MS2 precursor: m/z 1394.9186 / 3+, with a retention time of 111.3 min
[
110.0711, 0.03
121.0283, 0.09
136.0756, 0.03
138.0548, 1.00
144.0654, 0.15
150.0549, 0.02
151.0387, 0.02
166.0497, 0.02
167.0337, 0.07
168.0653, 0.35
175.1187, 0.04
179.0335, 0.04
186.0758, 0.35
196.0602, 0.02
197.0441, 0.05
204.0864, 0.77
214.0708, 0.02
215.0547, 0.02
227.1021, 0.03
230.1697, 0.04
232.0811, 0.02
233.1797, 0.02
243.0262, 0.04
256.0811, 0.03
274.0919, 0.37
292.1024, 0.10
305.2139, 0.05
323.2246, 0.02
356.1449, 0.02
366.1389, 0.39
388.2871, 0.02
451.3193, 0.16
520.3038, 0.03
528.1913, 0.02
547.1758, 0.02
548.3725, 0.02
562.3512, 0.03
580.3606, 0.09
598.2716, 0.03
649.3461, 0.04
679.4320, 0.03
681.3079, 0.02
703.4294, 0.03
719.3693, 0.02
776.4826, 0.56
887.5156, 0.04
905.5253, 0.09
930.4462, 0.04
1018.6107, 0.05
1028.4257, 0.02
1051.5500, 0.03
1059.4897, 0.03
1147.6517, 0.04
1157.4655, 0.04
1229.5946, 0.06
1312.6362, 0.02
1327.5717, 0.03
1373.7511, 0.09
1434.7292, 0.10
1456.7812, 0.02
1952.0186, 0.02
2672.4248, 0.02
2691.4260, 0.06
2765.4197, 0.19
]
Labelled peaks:
305.2139	intact tag
356.1449	internal PEE
451.3193	y1
520.3038	b3
562.3512	y2-H2O
580.3606	y2
598.2716	internal PEELE
649.3461	b4
679.4320	y3
776.4826	y4
887.5156	y5-H2O
905.5253	y5
930.4462	b7-H3PO4
1018.6107	y6
1028.4257	b7
1059.4897	b8-H3PO4
1147.6517	y7
1157.4655	b8
1229.5946	b10-H3PO4
1327.5717	b10
1373.7511	y9
1456.7812	y10-H3PO4
Best match: [TMTpro]-GSAES[Phospho]PDEGITT[Phospho]TEGEGEC[Carbamidomethyl]EQT[Phospho]PEELEPVEK[TMTpro] (confidence 35%) / [TMTpro]-GSAES[Phospho]PDEGITTT[Phospho]EGEGEC[Carbamidomethyl]EQT[Phospho]PEELEPVEK[TMTpro] (confidence 25%) / [TMTpro]-GSAES[Phospho]PDEGIT[Phospho]TTEGEGEC[Carbamidomethyl]EQT[Phospho]PEELEPVEK[TMTpro] (confidence 25%)
Protein match: Microtubule-associated protein 1B (Map1b, P15205)
Species: Rattus norvegicus
Measured neutral mass: 4181.734 Da

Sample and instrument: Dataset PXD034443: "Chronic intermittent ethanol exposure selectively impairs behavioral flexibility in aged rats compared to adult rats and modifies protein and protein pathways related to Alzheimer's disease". Derived from Rattus norvegicus. Digestion of the proteins employed trypsin. The data come from Q Exactive HF.